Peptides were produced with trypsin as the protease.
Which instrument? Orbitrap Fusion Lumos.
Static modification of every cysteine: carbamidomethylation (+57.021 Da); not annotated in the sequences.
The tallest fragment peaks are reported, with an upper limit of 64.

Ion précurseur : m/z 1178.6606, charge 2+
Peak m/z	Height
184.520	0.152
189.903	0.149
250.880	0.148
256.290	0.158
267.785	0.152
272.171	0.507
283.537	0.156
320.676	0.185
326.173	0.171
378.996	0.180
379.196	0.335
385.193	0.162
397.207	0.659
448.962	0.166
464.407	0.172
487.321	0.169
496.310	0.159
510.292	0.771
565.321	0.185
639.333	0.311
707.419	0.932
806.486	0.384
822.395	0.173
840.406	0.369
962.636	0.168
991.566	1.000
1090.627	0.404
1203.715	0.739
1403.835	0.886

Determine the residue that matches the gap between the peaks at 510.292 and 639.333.
Between the peaks lies a gap of 129.041, matching glutamate (E), for which the residue mass is 129.043.

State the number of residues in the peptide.
It contains 22 residues.

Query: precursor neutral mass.
2355.307 Da; that is (m/z − 1.00728) times 2.

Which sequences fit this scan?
{"[-17.0265]-QITALENSISILVGQVPQPIPR": "almost certain"}

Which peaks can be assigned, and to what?
y9 991.57 | y6 707.42 | y13 1403.84 | b5 510.29 | y11 1203.72 | b4 397.21 | y2 272.17 | y10 1090.63 | y7 806.49 | b8 840.41 | b4-H2O 379.20 | b6 639.33 | b8-H2O 822.40 | b3 326.17

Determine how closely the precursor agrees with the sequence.
m/z calculated: 1178.6654. Resulting error: -4.1 ppm.

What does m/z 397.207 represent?
The peak at m/z 397.207 comes from b4, that is, the first 4 residues (QITA), charge 1+.

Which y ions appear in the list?
y2, y6, y7, y9, y10, y11 and y13.

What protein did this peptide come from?
RND efflux system, outer membrane lipoprotein, NodT family (Fjoh_0908, A5FLI3), residues 229 to 250.